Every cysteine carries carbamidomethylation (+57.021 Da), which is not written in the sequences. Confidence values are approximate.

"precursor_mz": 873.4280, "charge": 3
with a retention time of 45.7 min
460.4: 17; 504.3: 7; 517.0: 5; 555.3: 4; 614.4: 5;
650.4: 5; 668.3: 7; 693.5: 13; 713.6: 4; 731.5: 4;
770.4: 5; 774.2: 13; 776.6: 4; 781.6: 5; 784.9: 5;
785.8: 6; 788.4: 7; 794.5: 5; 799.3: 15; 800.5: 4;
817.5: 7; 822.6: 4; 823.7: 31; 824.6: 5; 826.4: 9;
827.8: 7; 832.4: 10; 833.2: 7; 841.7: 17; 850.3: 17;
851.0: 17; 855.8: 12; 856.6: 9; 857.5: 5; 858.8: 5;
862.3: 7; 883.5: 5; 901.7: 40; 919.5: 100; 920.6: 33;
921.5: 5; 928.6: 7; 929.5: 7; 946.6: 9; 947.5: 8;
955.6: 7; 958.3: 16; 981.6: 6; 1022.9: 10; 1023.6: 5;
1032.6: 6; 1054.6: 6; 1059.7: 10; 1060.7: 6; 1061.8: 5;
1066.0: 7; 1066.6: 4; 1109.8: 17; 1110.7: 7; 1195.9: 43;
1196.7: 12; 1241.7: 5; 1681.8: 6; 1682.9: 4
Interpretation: EVGDSSELGVVRENDIPEGQVFSR (prob. 0.99)
PTMs: none | Formula: C110H176N32O42 | Calculated monoisotopic mass: 2617.2620 Da | Explained intensity: 57% | Bonds covered: 12 of 23 | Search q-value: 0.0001 | Precursor neutral mass: 2617.262 Da | Residues the ladder does not order: E1-V2, G3-D4, G9-V10, R12-D15, G19-R24
Ions assigned:
460.4: 17 (y8++); 504.3: 7 (none); 517.0: 5 (none); 555.3: 4 (none); 614.4: 5 (none);
650.4: 5 (none); 668.3: 7 (none); 693.5: 13 (y6); 713.6: 4 (none); 731.5: 4 (none);
770.4: 5 (none); 774.2: 13 (y13++); 776.6: 4 (none); 781.6: 5 (none); 784.9: 5 (none);
785.8: 6 (none); 788.4: 7 (none); 794.5: 5 (none); 799.3: 15 (b8-H2O); 800.5: 4 (none);
817.5: 7 (b8); 822.6: 4 (y7); 823.7: 31 (y14++); 824.6: 5 (none); 826.4: 9 (none);
827.8: 7 (none); 832.4: 10 (none); 833.2: 7 (none); 841.7: 17 (none); 850.3: 17 (b16++);
851.0: 17 (none); 855.8: 12 (none); 856.6: 9 (none); 857.5: 5 (none); 858.8: 5 (none);
862.3: 7 (none); 883.5: 5 (none); 901.7: 40 (y16++); 919.5: 100 (y8); 920.6: 33 (y8 iso1);
921.5: 5 (none); 928.6: 7 (none); 929.5: 7 (none); 946.6: 9 (none); 947.5: 8 (none);
955.6: 7 (none); 958.3: 16 (y17++); 981.6: 6 (none); 1022.9: 10 (y18++); 1023.6: 5 (none);
1032.6: 6 (y9); 1054.6: 6 (b11-H2O); 1059.7: 10 (none); 1060.7: 6 (none); 1061.8: 5 (none);
1066.0: 7 (y19++); 1066.6: 4 (none); 1109.8: 17 (y20++); 1110.7: 7 (none); 1195.9: 43 (y22++);
1196.7: 12 (none); 1241.7: 5 (none); 1681.8: 6 (b16-H2O); 1682.9: 4 (b16-H2O iso1)

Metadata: Derived from Trypanosoma brucei brucei TREU927. Conditions of this sample: strain: TREU927; material: affinity-purified mitoribosomal small subunit assembly intermediate. Digestion of the proteins employed trypsin. The measurements were made on LTQ Orbitrap Elite. Fragment m/z values are accurate only to about 0.5.